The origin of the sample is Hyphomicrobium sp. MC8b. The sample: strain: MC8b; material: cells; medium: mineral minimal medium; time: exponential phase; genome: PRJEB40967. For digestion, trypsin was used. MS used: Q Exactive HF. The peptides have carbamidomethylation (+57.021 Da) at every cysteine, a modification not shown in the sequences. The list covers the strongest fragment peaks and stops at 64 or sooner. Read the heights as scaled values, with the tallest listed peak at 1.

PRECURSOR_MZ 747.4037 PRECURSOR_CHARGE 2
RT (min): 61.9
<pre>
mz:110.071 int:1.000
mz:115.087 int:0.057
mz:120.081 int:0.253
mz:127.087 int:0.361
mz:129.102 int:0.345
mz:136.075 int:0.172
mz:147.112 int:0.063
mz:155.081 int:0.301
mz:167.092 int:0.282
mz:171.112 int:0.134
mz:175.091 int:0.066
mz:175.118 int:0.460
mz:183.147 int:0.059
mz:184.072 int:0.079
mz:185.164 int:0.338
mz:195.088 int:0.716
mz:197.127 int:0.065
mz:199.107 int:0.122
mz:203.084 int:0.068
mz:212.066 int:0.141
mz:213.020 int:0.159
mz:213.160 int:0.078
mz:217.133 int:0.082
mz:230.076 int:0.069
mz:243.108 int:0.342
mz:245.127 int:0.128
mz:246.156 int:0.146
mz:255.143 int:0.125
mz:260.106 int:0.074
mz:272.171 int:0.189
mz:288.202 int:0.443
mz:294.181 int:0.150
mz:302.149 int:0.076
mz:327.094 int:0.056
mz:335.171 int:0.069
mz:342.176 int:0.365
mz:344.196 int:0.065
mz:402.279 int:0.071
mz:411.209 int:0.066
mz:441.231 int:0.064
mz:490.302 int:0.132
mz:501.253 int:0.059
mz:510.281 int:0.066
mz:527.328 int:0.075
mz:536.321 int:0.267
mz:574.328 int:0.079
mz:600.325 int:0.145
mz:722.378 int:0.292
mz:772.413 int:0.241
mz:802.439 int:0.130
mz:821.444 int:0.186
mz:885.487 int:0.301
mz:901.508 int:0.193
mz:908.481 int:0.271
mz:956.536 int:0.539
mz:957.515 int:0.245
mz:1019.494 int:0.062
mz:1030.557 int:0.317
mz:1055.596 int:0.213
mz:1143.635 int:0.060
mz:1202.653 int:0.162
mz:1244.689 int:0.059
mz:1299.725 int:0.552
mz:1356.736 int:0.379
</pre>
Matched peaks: [(175.12, "y1+"), (272.17, "y2+"), (527.33, "y5+"), (772.41, "y7+"), (885.49, "y8+"), (956.54, "y9+"), (1055.60, "y10+"), (1202.65, "y11+"), (1299.73, "y12+"), (1356.74, "y13+"), (195.09, "b2+"), (255.14, "y2-NH3+"), (167.09, "a2+"), (127.09, "GP-CO internal"), (155.08, "GP internal"), (171.11, "VA internal"), (175.09, "MA-CO internal"), (203.08, "MA internal"), (217.13, "PF-CO internal"), (245.13, "PF internal"), (302.15, "GPF internal"), (344.20, "PFV internal"), (110.07, "immonium H"), (120.08, "immonium F")]
Possible identities:
1) HGPFVAINMAAIPR [99%]
Chemical formula: C68H108N20O16S
Monoisotopic mass: 1492.7973 Da
Mass error: -3.0 ppm